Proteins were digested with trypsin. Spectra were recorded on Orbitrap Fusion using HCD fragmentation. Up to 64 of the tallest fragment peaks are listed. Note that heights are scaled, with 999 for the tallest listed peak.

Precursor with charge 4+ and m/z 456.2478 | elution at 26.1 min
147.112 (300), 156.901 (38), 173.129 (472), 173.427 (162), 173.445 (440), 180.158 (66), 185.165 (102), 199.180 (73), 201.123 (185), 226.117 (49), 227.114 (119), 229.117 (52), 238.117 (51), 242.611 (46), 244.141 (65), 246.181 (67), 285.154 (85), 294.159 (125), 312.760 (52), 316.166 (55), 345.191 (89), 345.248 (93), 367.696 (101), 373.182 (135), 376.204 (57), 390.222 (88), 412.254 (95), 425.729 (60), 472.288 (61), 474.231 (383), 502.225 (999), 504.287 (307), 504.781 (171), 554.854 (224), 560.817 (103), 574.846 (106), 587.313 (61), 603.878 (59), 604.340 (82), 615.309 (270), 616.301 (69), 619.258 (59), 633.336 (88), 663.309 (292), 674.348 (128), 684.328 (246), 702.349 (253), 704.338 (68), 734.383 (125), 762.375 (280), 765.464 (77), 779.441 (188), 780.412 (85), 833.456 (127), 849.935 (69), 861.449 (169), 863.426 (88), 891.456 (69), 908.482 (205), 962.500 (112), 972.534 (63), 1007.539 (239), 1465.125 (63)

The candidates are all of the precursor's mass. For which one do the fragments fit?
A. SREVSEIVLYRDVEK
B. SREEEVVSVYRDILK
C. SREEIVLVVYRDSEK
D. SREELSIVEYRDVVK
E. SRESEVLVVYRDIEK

Candidate D: SREELSIVEYRDVVK. Matched fragment ions of the b and y series: 3 for A, 4 for B, 6 for C, 16 for D and 3 for E.

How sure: 99%
Identified fragments: y1 = 147.112, y3^2+ = 173.129, LS internal = 201.123, b2-17 = 227.114, VE internal = 229.117, b4-18^2+ = 242.611, b2 = 244.141, y2 = 246.181, a3 = 345.191, y3 = 345.248, b3 = 373.182, y6^2+ = 390.222, a4 = 474.231, b4 = 502.225, y8^2+ = 504.287, y9^2+ = 560.817, a5 = 587.313, y10^2+ = 604.340, b5 = 615.309, a6 = 674.348, b6-18 = 684.328, b6 = 702.349, y6 = 779.441, y7-17 = 891.456, y7 = 908.482, y8 = 1007.539